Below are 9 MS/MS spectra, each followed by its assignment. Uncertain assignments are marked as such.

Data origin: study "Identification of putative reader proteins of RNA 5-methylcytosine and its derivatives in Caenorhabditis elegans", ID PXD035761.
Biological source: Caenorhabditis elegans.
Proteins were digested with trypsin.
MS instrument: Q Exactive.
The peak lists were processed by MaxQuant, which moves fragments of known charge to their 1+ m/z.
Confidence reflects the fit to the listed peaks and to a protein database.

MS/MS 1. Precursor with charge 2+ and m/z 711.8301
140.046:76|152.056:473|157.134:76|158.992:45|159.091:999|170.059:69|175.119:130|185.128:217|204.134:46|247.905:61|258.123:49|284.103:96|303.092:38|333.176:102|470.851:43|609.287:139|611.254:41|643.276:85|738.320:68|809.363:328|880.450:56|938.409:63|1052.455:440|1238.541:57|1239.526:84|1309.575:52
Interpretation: IAWNEAEFEEK(cam)
Match confidence: tentative, 60%
Not ruled out: IAWNEAEFEE(cam)K (speculative, 10%)
The doubt is over which residue is modified.
Fragment assignments for the first candidate:
140.046:76 ?|152.056:473 ?|157.134:76 a2+|158.992:45 ?|159.091:999 imm(W)|170.059:69 ?|175.119:130 ?|185.128:217 b2+|204.134:46 y1+|247.905:61 ?|258.123:49 int(AW)|284.103:96 ?|303.092:38 ?|333.176:102 y2+|470.851:43 ?|609.287:139 y4+|611.254:41 y9-NH3++|643.276:85 ?|738.320:68 y5+|809.363:328 y6+|880.450:56 ?|938.409:63 y7+|1052.455:440 y8+|1238.541:57 y9+|1239.526:84 ?|1309.575:52 y10+

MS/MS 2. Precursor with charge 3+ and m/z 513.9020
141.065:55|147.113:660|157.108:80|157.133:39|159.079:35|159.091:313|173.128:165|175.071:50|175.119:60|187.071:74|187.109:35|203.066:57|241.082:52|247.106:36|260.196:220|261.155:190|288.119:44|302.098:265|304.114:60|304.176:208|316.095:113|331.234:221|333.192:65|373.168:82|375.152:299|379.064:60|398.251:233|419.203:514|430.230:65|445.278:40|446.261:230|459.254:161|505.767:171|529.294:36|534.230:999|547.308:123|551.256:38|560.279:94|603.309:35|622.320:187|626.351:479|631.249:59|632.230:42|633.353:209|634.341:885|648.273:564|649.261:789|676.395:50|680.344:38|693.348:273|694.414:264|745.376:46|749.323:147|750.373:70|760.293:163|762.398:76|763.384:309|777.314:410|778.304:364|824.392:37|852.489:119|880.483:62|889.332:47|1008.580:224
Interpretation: RFDDNEESTN(deam)AIK
Match confidence: firm, 99%
Fragment assignments:
141.065:55 ?|147.113:660 y1+|157.108:80 ?|157.133:39 ?|159.079:35 ?|159.091:313 ?|173.128:165 ?|175.071:50 ?|175.119:60 ?|187.071:74 int(N(deam)A)|187.109:35 ?|203.066:57 ?|241.082:52 ?|247.106:36 ?|260.196:220 y2+|261.155:190 ?|288.119:44 int(TN(deam)A)|302.098:265 ?|304.114:60 int(STN(deam))|304.176:208 b2+|316.095:113 ?|331.234:221 y3+|333.192:65 ?|373.168:82 ?|375.152:299 int(STN(deam)A)|379.064:60 ?|398.251:233 ?|419.203:514 b3+|430.230:65 ?|445.278:40 ?|446.261:230 y4+|459.254:161 ?|505.767:171 ?|529.294:36 y5-H2O+|534.230:999 b4+|547.308:123 y5+|551.256:38 ?|560.279:94 ?|603.309:35 ?|622.320:187 ?|626.351:479 ?|631.249:59 b5-NH3+|632.230:42 ?|633.353:209 ?|634.341:885 y6+|648.273:564 b5+|649.261:789 ?|676.395:50 ?|680.344:38 ?|693.348:273 ?|694.414:264 ?|745.376:46 y7-H2O+|749.323:147 a6+|750.373:70 ?|760.293:163 b6-NH3+|762.398:76 ?|763.384:309 y7+|777.314:410 b6+|778.304:364 ?|824.392:37 ?|852.489:119 ?|880.483:62 ?|889.332:47 b7-NH3+|1008.580:224 ?

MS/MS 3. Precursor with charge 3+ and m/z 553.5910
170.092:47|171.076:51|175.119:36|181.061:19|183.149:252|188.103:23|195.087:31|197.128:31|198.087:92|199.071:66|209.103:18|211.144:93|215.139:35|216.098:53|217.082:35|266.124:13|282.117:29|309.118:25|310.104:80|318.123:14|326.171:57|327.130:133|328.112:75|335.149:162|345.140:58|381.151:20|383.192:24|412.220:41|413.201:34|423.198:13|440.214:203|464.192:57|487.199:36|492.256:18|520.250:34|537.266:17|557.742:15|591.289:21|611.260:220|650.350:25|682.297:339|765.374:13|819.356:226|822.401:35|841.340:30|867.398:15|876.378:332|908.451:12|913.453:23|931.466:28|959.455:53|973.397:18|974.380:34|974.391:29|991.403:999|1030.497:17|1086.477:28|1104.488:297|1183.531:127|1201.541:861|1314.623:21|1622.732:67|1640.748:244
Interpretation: QSEIPLN(deam)GHAFEC(cam)R
Match confidence: firm, 99%
Fragment assignments:
170.092:47 ?|171.076:51 ?|175.119:36 y1+|181.061:19 ?|183.149:252 int(IP-CO)|188.103:23 a2+|195.087:31 int(GH)|197.128:31 ?|198.087:92 b2-H2O+|199.071:66 b2-NH3+|209.103:18 int(HA)|211.144:93 int(IP)|215.139:35 ?|216.098:53 b2+|217.082:35 int(SE)|266.124:13 int(GHA)|282.117:29 ?|309.118:25 ?|310.104:80 ?|318.123:14 y2-NH3+|326.171:57 int(PLN(deam))|327.130:133 b3-H2O+|328.112:75 b3-NH3+|335.149:162 y2+|345.140:58 b3+|381.151:20 int(N(deam)GHA)|383.192:24 int(PLN(deam)G)|412.220:41 ?|413.201:34 ?|423.198:13 int(LN(deam)GH)|440.214:203 b4-H2O+|464.192:57 y3+|487.199:36 y8-H2O++|492.256:18 ?|520.250:34 int(PLN(deam)GH)|537.266:17 b5-H2O+|557.742:15 ?|591.289:21 int(PLN(deam)GHA)|611.260:220 y4+|650.350:25 b6-H2O+|682.297:339 y5+|765.374:13 b7-H2O+|819.356:226 y6+|822.401:35 b8-H2O+|841.340:30 ?|867.398:15 ?|876.378:332 y7+|908.451:12 ?|913.453:23 ?|931.466:28 ?|959.455:53 b9-H2O+|973.397:18 y8-H2O+|974.380:34 y8-NH3+|974.391:29 ?|991.403:999 y8+|1030.497:17 b10-H2O+|1086.477:28 y9-H2O+|1104.488:297 y9+|1183.531:127 y10-H2O+|1201.541:861 y10+|1314.623:21 y11+|1622.732:67 ?|1640.748:244 ?

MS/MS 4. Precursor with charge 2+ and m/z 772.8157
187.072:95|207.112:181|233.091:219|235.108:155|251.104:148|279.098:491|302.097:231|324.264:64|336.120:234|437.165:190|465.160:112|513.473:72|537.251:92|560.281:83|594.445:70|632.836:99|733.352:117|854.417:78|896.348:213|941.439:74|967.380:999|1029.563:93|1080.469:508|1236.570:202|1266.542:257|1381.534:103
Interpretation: YDGEIADEDMC(cam)VK
Match confidence: firm, 99%
Fragment assignments:
187.072:95 int(GE)|207.112:181 ?|233.091:219 ?|235.108:155 ?|251.104:148 a2+|279.098:491 b2+|302.097:231 int(DGE)|324.264:64 ?|336.120:234 b3+|437.165:190 a4+|465.160:112 b4+|513.473:72 ?|537.251:92 y4+|560.281:83 ?|594.445:70 ?|632.836:99 ?|733.352:117 ?|854.417:78 ?|896.348:213 y7+|941.439:74 ?|967.380:999 y8+|1029.563:93 ?|1080.469:508 y9+|1236.570:202 ?|1266.542:257 y11+|1381.534:103 y12+

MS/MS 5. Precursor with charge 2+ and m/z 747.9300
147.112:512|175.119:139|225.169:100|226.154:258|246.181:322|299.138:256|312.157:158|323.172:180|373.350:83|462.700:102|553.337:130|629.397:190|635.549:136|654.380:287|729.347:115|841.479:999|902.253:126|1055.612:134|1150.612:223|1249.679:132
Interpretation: KPDVLTPN(deam)GLNVVK
Match confidence: good, 95%
Fragment assignments:
147.112:512 y1+|175.119:139 ?|225.169:100 ?|226.154:258 b2+|246.181:322 y2+|299.138:256 ?|312.157:158 int(PDV)|323.172:180 b3-H2O+|373.350:83 ?|462.700:102 ?|553.337:130 b5+|629.397:190 y6+|635.549:136 ?|654.380:287 b6+|729.347:115 ?|841.479:999 y8+|902.253:126 ?|1055.612:134 y10+|1150.612:223 b11+|1249.679:132 b12+

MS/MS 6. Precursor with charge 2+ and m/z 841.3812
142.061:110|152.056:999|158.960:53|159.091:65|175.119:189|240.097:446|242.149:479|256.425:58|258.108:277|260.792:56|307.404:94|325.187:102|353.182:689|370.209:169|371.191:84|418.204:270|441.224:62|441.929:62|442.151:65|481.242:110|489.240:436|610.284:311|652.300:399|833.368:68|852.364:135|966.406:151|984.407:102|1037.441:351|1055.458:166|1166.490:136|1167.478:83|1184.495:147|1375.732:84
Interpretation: QQLQEANW(diox)YANER
Match confidence: good, 85%
Fragment assignments:
142.061:110 ?|152.056:999 ?|158.960:53 ?|159.091:65 imm(W)|175.119:189 y1+|240.097:446 b2-NH3+|242.149:479 int(QL)|256.425:58 ?|258.108:277 int(QE)|260.792:56 ?|307.404:94 ?|325.187:102 ?|353.182:689 b3-NH3+|370.209:169 b3+|371.191:84 int(LQE)|418.204:270 y3+|441.224:62 ?|441.929:62 ?|442.151:65 ?|481.242:110 b4-NH3+|489.240:436 y4+|610.284:311 b5-NH3+|652.300:399 y5+|833.368:68 ?|852.364:135 y6-H2O+|966.406:151 y7-H2O+|984.407:102 y7+|1037.441:351 y8-H2O+|1055.458:166 y8+|1166.490:136 y9-H2O+|1167.478:83 y9-NH3+|1184.495:147 y9+|1375.732:84 ?

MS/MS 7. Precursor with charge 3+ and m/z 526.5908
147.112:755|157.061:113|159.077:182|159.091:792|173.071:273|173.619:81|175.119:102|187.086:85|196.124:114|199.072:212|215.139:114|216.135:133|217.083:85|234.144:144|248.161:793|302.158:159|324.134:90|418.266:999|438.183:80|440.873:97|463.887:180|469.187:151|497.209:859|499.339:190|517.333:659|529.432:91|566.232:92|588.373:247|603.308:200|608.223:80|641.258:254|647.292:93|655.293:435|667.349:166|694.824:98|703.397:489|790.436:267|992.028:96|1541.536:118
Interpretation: EDNRWSSN(deam)AVGITK
Match confidence: firm, 99%
Fragment assignments:
147.112:755 y1+|157.061:113 ?|159.077:182 ?|159.091:792 imm(W)|173.071:273 ?|173.619:81 ?|175.119:102 ?|187.086:85 ?|196.124:114 ?|199.072:212 ?|215.139:114 int(IT)|216.135:133 ?|217.083:85 a2+|234.144:144 ?|248.161:793 y2+|302.158:159 ?|324.134:90 ?|418.266:999 y4+|438.183:80 b7++|440.873:97 ?|463.887:180 ?|469.187:151 ?|497.209:859 b4-H2O+|499.339:190 ?|517.333:659 y5+|529.432:91 ?|566.232:92 ?|588.373:247 y6+|603.308:200 ?|608.223:80 ?|641.258:254 ?|647.292:93 ?|655.293:435 ?|667.349:166 y12++|694.824:98 ?|703.397:489 y7+|790.436:267 y8+|992.028:96 ?|1541.536:118 ?

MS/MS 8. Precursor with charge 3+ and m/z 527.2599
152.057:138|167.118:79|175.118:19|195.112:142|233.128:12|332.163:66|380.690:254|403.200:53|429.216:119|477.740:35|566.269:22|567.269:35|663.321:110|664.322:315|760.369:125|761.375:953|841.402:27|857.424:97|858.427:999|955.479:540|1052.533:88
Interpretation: GNEYLLEPTTADQK as its M+1 isotope
Match confidence: tentative, 60%
Fragment assignments:
152.057:138 ?|167.118:79 ?|175.118:19 ?|195.112:142 ?|233.128:12 ?|332.163:66 y6++|380.690:254 y7++|403.200:53 ?|429.216:119 ?|477.740:35 ?|566.269:22 ?|567.269:35 ?|663.321:110 y6+|664.322:315 y6+ isotope|760.369:125 y7+|761.375:953 y7+ isotope|841.402:27 ?|857.424:97 ?|858.427:999 ?|955.479:540 ?|1052.533:88 ?

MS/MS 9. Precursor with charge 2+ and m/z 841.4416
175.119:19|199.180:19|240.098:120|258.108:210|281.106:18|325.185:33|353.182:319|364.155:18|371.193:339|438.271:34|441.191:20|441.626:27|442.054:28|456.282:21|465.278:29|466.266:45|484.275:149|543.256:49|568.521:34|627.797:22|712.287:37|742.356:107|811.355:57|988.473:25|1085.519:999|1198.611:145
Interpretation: Q(deam)QLIIPGNNAEEVQK
Match confidence: good, 85%
Not ruled out: QQ(deam)LIIPGNNAEEVQK (speculative, 5%)
The doubt is over which residue is modified.
Fragment assignments for the first candidate:
175.119:19 ?|199.180:19 ?|240.098:120 b2-H2O+|258.108:210 b2+|281.106:18 ?|325.185:33 ?|353.182:319 b3-H2O+|364.155:18 ?|371.193:339 b3+|438.271:34 ?|441.191:20 ?|441.626:27 ?|442.054:28 ?|456.282:21 a4+|465.278:29 ?|466.266:45 b4-H2O+|484.275:149 b4+|543.256:49 y10++|568.521:34 ?|627.797:22 ?|712.287:37 ?|742.356:107 ?|811.355:57 ?|988.473:25 y9+|1085.519:999 y10+|1198.611:145 y11+